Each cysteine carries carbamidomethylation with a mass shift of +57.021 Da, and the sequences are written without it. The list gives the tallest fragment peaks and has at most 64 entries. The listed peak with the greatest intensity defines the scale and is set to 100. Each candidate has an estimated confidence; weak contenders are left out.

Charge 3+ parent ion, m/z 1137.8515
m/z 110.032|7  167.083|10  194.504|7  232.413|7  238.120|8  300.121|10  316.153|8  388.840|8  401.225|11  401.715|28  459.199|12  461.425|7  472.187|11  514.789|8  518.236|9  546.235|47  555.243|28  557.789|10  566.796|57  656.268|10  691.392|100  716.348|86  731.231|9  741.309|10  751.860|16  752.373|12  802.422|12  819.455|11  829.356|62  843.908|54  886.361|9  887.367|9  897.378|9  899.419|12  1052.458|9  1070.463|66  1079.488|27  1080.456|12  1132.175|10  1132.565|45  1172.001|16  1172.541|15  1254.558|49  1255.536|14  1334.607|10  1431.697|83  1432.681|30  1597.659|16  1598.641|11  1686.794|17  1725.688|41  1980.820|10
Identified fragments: 691.392 is y7; 819.455 is y8; 1132.565 is y11; 566.796 is y11^2; 1334.607 is y13; 1431.697 is y14; 716.348 is y14^2; 751.860 is y15^2; 1686.794 is y17; 843.908 is y17^2; 1079.488 is y21^2; 459.199 is b3; 546.235 is b4; 829.356 is b7; 886.361 is b8; 1070.463 is b10; 1254.558 is b12; 1597.659 is b15; 1725.688 is b16; 1980.820 is b19; 802.422 is y8-17; 401.715 is y8-17^2; 557.789 is y11-18^2; 899.419 is y18-17^2; 1052.458 is b10-18; 518.236 is a4; 1132.175 is prec-17^3; 300.121 is int. PSD; 472.187 is int. PMDQ; 555.243 is int. PSAPSD; 656.268 is int. PSPMDQ; 887.367 is b8+i
Leading candidate: [Acetyl]-MERSPGEGPSPSPMDQPSAPSDPTDQPPAAHAK (fairly confident, 90%)
PTMs: acetylation on the N-terminus
Elemental formula: C142H219N41O53S2
Monoisotopic mass: 3410.5143 Da
Mass error: +5.4 ppm
Share of listed intensity explained: 82%
Cleavages seen: 14 of 32

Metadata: The analysed material came from Homo sapiens. Sample conditions: material: colorectal tissue, microdissected cells (FFPE); clinical group: adenoma. Peptides were generated by digestion with trypsin. Fragmented using HCD.